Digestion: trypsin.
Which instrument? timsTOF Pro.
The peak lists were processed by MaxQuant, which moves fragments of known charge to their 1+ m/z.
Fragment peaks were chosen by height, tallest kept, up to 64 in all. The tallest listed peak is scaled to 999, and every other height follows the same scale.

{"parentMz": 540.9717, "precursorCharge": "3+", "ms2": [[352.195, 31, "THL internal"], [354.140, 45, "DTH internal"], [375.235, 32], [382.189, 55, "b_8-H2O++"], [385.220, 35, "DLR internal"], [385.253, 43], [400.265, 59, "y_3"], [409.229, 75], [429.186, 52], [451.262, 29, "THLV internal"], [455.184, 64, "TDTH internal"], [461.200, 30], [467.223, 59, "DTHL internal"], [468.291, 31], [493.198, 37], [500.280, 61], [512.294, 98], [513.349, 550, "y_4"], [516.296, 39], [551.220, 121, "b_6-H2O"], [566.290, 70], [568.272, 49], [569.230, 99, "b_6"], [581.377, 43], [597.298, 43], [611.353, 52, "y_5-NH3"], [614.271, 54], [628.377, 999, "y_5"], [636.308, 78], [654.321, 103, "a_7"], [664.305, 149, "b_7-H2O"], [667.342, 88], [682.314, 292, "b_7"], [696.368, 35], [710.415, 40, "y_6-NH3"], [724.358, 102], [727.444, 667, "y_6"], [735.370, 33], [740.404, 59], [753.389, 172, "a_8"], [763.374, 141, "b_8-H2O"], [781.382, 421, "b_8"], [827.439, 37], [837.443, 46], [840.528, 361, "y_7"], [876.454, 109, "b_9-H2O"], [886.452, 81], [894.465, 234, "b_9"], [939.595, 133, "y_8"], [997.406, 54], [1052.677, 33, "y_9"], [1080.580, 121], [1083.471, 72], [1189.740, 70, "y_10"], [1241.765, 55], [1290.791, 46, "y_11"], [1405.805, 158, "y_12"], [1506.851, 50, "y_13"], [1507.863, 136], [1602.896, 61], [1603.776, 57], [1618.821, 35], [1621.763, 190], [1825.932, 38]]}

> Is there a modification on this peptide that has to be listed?
No modification to report.

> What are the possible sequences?
GGTDTHLVLVDLRPK
Confidence: 99%
Alternative assignments: none

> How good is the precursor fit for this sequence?
Against the calculated m/z of 540.9738, the error is -3.8 ppm.